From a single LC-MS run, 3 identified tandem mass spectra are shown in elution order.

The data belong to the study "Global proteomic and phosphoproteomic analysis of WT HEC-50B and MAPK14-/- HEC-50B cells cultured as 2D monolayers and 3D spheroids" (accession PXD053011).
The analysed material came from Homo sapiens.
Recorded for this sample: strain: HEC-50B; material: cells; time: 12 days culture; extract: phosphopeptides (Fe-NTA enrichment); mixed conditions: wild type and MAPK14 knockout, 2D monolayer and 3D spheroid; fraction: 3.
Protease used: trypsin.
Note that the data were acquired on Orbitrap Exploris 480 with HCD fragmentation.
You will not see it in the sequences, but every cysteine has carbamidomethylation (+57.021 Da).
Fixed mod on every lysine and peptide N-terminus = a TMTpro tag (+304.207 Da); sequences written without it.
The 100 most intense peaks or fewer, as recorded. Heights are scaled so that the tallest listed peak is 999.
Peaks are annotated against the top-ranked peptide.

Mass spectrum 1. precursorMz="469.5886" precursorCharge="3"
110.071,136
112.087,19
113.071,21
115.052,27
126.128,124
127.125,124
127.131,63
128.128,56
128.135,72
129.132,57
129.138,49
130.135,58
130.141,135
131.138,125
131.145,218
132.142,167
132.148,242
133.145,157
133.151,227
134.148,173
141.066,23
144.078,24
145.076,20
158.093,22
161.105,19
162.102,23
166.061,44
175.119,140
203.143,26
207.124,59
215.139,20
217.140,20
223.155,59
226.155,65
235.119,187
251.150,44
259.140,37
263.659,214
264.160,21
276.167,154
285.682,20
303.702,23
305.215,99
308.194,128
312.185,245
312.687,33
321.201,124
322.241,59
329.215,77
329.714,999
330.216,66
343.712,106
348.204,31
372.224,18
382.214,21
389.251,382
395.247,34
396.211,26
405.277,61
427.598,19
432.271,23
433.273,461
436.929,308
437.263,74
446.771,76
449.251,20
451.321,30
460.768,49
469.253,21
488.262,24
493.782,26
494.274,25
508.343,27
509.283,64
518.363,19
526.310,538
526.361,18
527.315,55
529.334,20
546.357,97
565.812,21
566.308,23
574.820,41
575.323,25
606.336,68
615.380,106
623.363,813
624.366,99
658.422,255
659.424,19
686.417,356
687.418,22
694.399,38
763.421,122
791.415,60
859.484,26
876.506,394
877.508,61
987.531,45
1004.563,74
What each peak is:
m/z 110.071: H immonium
m/z 112.087: R-NH3 immonium
m/z 126.128: tag reporter
m/z 127.125: tag reporter
m/z 127.131: tag reporter
m/z 128.128: tag reporter
m/z 128.135: tag reporter
m/z 129.132: tag reporter
m/z 129.138: tag reporter
m/z 130.135: tag reporter
m/z 130.141: tag reporter
m/z 131.138: tag reporter
m/z 131.145: tag reporter
m/z 132.142: tag reporter
m/z 132.148: tag reporter
m/z 133.145: tag reporter
m/z 133.151: tag reporter
m/z 134.148: tag reporter
m/z 158.093: y1-NH3+
m/z 175.119: y1+
m/z 207.124: PH-CO internal
m/z 215.139: IT internal
m/z 223.155: HI-CO internal
m/z 235.119: PH internal
m/z 251.150: HI internal
m/z 259.140: y2-NH3+
m/z 263.659: y4++
m/z 264.160: y4++ iso1
m/z 276.167: y2+
m/z 305.215: tag ion
m/z 312.185: y5++
m/z 312.687: y5++ iso1
m/z 348.204: PHI internal
m/z 372.224: y3-NH3+
m/z 382.214: y7-H3PO4++
m/z 389.251: y3+
m/z 405.277: a1+
m/z 433.273: b1+
m/z 436.929: precursor-H3PO4+++
m/z 437.263: precursor-H3PO4+++ iso1
m/z 449.251: PHIT internal
m/z 460.768: b6-H3PO4++
m/z 509.283: y4-NH3+
m/z 518.363: a2+
m/z 526.310: y4+
m/z 527.315: y4+ iso1
m/z 529.334: b2-NH3+
m/z 546.357: b2+
m/z 606.336: y5-NH3+
m/z 615.380: b3-H3PO4+
m/z 623.363: y5+
m/z 624.366: y5+ iso1
m/z 686.417: b4-H3PO4+
m/z 687.418: b4-H3PO4+ iso1
m/z 694.399: y6+
m/z 763.421: y7-H3PO4+
m/z 876.506: y8-H3PO4+
m/z 877.508: y8-H3PO4+ iso1
Best match: QLS(ph)APHITR
Posterior probability: 99%
Lower-ranked matches: none
Monoisotopic mass: 1405.7404 Da
Cleavages seen: 8 of 8
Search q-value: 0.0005
Order not shown by the fragments: none

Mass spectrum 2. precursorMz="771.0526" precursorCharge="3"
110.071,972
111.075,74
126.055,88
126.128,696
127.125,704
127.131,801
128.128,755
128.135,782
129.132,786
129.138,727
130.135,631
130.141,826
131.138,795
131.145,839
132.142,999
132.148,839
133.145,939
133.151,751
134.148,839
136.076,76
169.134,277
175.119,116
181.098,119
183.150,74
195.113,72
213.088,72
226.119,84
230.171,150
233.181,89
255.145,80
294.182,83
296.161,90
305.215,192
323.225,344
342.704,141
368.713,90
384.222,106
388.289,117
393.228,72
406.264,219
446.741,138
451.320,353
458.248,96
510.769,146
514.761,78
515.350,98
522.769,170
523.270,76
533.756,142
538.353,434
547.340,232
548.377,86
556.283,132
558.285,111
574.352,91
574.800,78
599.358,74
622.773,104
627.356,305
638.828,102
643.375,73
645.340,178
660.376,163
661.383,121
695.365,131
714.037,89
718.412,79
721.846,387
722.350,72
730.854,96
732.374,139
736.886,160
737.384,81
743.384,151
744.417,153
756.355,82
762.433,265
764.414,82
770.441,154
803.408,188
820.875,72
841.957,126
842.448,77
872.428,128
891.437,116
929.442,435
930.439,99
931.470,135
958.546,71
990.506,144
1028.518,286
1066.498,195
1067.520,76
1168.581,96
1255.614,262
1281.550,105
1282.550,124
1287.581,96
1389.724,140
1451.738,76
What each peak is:
m/z 126.128: tag reporter
m/z 127.125: tag reporter
m/z 127.131: tag reporter
m/z 128.128: tag reporter
m/z 128.135: tag reporter
m/z 129.132: tag reporter
m/z 129.138: tag reporter
m/z 130.135: tag reporter
m/z 130.141: tag reporter
m/z 131.138: tag reporter
m/z 131.145: tag reporter
m/z 132.142: tag reporter
m/z 132.148: tag reporter
m/z 133.145: tag reporter
m/z 133.151: tag reporter
m/z 134.148: tag reporter
m/z 175.119: y1+
m/z 305.215: tag ion
m/z 406.264: b1+
m/z 514.761: y9++
m/z 556.283: y10-H3PO4++
m/z 574.352: b3+
m/z 643.375: b4-H2O+
m/z 645.340: y5+
m/z 732.374: y6+
m/z 744.417: b5-H2O+
m/z 762.433: b5+
m/z 803.408: y7+
m/z 931.470: y8+
m/z 958.546: b7+
m/z 1028.518: y9+
m/z 1168.581: y11-H3PO4+
m/z 1255.614: y12-H3PO4+
m/z 1451.738: y14-H3PO4+
Best match: TPASTPVSGT(ph)PQASPMIER
Posterior probability: 98%
Lower-ranked matches: none
Monoisotopic mass: 2310.1252 Da
Cleavages seen: 10 of 18
Order not shown by the fragments: P2-A3, S4-T5, P6-V7, S8-T10, P15-E18

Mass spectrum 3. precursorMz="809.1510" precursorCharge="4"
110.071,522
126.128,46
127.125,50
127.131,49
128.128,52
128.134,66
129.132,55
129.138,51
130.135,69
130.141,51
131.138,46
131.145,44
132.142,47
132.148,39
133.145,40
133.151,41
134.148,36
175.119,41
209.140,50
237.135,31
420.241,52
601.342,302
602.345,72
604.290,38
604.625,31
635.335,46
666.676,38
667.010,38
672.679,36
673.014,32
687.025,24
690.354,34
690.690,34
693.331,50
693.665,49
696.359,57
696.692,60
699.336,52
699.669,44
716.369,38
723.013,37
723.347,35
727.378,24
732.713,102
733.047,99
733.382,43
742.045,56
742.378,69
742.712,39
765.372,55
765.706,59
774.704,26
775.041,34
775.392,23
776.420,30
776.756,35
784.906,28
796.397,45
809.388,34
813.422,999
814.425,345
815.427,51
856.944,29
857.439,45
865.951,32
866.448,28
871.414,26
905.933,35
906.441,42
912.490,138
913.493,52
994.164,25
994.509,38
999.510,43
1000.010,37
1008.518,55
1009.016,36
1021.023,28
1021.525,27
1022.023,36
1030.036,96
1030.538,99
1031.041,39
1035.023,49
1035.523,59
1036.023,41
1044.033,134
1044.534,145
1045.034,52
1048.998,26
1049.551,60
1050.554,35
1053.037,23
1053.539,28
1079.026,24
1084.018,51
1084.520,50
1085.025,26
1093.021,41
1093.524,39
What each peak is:
m/z 110.071: H immonium
m/z 126.128: tag reporter
m/z 127.125: tag reporter
m/z 127.131: tag reporter
m/z 128.128: tag reporter
m/z 128.134: tag reporter
m/z 129.132: tag reporter
m/z 129.138: tag reporter
m/z 130.135: tag reporter
m/z 130.141: tag reporter
m/z 131.138: tag reporter
m/z 131.145: tag reporter
m/z 132.142: tag reporter
m/z 132.148: tag reporter
m/z 133.145: tag reporter
m/z 133.151: tag reporter
m/z 134.148: tag reporter
m/z 175.119: y1+
m/z 209.140: HV-CO internal
m/z 237.135: HV internal
m/z 420.241: b1+
m/z 601.342: y6+
m/z 602.345: y6+ iso1
m/z 635.335: b10-H3PO4++
m/z 699.336: y7-NH3+
m/z 716.369: y7+
m/z 774.704: b20+++
m/z 775.041: b20+++ iso1
m/z 796.397: y8-NH3+
m/z 813.422: y8+
m/z 814.425: y8+ iso1
m/z 815.427: y8+ iso2
m/z 865.951: b15-H3PO4++
m/z 866.448: b15-H3PO4++ iso1
m/z 871.414: b14++
m/z 905.933: b15-H2O++
m/z 906.441: b15-H2O++ iso1
m/z 912.490: y9+
m/z 913.493: y9+ iso1
m/z 1008.518: b18-H3PO4++
m/z 1009.016: b18-H3PO4++ iso1
m/z 1044.033: b19-H3PO4++
m/z 1044.534: b19-H3PO4++ iso1
m/z 1045.034: b19-H3PO4++ iso2
m/z 1049.551: y10+
m/z 1050.554: y10+ iso1
m/z 1084.018: b19-H2O++
m/z 1084.520: b19-H2O++ iso1
m/z 1085.025: b19-H2O++ iso2
m/z 1093.021: b19++
m/z 1093.524: b19++ iso1
Best match: DAGRPGERGS(ph)GGLFSPSTAHVPDGALGQR
Posterior probability: 98%
Lower-ranked matches: none
Monoisotopic mass: 3232.5699 Da
Cleavages seen: 8 of 28
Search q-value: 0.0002
Order not shown by the fragments: A2-F14, S15-A19, G24-Q28